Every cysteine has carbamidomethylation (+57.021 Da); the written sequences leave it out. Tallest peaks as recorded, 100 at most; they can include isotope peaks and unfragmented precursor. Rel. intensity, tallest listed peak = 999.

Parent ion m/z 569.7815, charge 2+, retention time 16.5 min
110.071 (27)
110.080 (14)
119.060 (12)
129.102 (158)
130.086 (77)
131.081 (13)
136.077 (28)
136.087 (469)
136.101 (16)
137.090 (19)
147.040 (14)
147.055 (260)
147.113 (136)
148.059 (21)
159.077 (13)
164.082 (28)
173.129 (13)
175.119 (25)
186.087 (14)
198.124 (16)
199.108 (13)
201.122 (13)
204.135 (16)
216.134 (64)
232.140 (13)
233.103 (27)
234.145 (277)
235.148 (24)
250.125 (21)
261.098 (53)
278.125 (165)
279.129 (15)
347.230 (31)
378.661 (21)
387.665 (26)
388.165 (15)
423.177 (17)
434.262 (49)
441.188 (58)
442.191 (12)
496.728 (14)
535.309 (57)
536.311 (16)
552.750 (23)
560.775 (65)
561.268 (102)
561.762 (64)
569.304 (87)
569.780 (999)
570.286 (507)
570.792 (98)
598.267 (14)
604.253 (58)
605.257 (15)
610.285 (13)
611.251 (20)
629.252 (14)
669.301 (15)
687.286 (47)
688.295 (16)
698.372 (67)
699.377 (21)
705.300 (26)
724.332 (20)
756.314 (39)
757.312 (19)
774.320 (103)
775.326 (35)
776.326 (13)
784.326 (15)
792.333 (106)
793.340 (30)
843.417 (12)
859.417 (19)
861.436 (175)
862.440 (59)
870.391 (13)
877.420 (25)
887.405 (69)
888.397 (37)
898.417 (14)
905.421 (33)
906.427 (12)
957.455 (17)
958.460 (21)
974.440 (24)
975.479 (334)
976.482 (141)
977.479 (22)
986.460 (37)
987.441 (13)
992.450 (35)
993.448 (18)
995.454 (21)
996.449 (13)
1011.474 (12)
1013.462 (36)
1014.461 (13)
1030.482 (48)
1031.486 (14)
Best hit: [+26.0157]-HNYYTSISK [50%]
Explained peaks: 110.071 imm H; 129.102 y1-H2O; 130.086 y1-NH3; 136.077 imm Y; 136.087 a1; 137.090 a1 M+1; 147.113 y1; 164.082 b1; 173.129 int. SI-CO; 201.122 int. SI; 216.134 y2-H2O; 234.145 y2; 235.148 y2 M+1; 261.098 b2-NH3; 278.125 b2; 279.129 b2 M+1; 347.230 y3; 387.665 b6-H2O^2+; 388.165 b6-H2O^2+ M+1; 423.177 b3-H2O; 434.262 y4; 441.188 b3; 442.191 b3 M+1; 496.728 b8^2+; 535.309 y5; 536.311 y5 M+1; 560.775 parent-H2O^2+; 561.268 parent-NH3^2+; 569.780 parent^2+; 570.286 parent^2+ M+1; 570.792 parent^2+ M+2; 604.253 b4; 605.257 b4 M+1; 687.286 b5-H2O; 688.295 b5-H2O M+1; 698.372 y6; 699.377 y6 M+1; 705.300 b5; 774.320 b6-H2O; 775.326 b6-H2O M+1; 776.326 b6-H2O M+2; 792.333 b6; 793.340 b6 M+1; 861.436 y7; 862.440 y7 M+1; 877.420 a7; 887.405 b7-H2O; 888.397 b7-NH3; 905.421 b7; 906.427 b7 M+1; 958.460 y8-NH3; 974.440 b8-H2O; 975.479 y8; 976.482 y8 M+1; 977.479 y8 M+2; 992.450 b8; 993.448 b8 M+1

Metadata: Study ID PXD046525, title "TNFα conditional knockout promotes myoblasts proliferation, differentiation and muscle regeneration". organism=Mus musculus. Sample details: material: primary myoblasts; genotype: floxed control (Tnf flox); time: 2 days differentiation; extract: cytoplasmic protein fraction. Protease for the digest: trypsin. Recorded with HCD fragmentation (instrument: Orbitrap Exploris 480).